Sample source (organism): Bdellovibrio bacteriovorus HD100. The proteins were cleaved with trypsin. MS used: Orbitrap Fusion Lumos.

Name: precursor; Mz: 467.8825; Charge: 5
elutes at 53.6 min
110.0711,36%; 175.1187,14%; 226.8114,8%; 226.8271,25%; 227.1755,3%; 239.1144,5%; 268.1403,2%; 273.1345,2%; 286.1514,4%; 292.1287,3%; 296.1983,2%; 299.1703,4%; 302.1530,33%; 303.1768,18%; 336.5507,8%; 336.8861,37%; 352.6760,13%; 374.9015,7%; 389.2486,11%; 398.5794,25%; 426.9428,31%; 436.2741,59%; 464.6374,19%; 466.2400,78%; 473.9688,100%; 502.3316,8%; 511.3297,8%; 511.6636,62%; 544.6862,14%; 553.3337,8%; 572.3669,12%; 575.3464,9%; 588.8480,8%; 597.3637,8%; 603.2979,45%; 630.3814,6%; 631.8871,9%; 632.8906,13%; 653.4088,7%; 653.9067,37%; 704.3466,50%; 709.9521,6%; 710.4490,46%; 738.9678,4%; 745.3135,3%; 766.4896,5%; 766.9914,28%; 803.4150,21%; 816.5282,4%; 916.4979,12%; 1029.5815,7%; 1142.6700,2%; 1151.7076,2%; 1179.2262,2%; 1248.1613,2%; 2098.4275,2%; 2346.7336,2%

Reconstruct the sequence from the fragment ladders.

The 5+ precursor ion, m/z 467.8825, has neutral mass 2334.376 Da.

y-ion series, C-terminus onward, starting at 19.018 (water plus a proton):
y1 175.1187: +156.1009 = R
y2 303.1768: +128.0581 = Q
y3 466.2400: +163.0632 = Y
y4 603.2979: +137.0579 = H
y5 704.3466: +101.0487 = T
y6 803.4150: +99.0684 = V
y7 916.4979: +113.0829 = L/I
y8 1029.5815: +113.0836 = L/I
y9 1142.6700: +113.0885 = L/I
MH+ exceeds the last y ion by 1192.71, corresponding to a gap, left open

Sequence with mass gaps: [1192.71 Da]LLLVTHYQR. Each L may be isoleucine.

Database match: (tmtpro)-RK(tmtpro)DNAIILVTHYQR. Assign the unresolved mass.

(tmtpro)-RK(tmtpro)DNA accounts for the 1192.71 gap (calc. 1192.717).
The peptide's calculated mass is 2334.378 Da.

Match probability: 99%
Matched peaks: imm H at 110.0711, y1 at 175.1187, int(II) at 227.1755, int(TH) at 239.1144, y2-NH3 at 286.1514, int(YQ) at 292.1287, int(NAI) at 299.1703, y4++ at 302.1530, y2 at 303.1768, b3+++ at 336.8861, y5++ at 352.6760, b4+++ at 374.9015, b5+++ at 398.5794, b6+++ at 436.2741, y3 at 466.2400, b7+++ at 473.9688, b8+++ at 511.6636, b9+++ at 544.6862, b4-NH3++ at 553.3337, b5-NH3++ at 588.8480, b5++ at 597.3637, y4 at 603.2979, b6++ at 653.9067, y5 at 704.3466, b7++ at 710.4490, b8++ at 766.9914, y6 at 803.4150, b9++ at 816.5282, y7 at 916.4979, y8 at 1029.5815, y9 at 1142.6700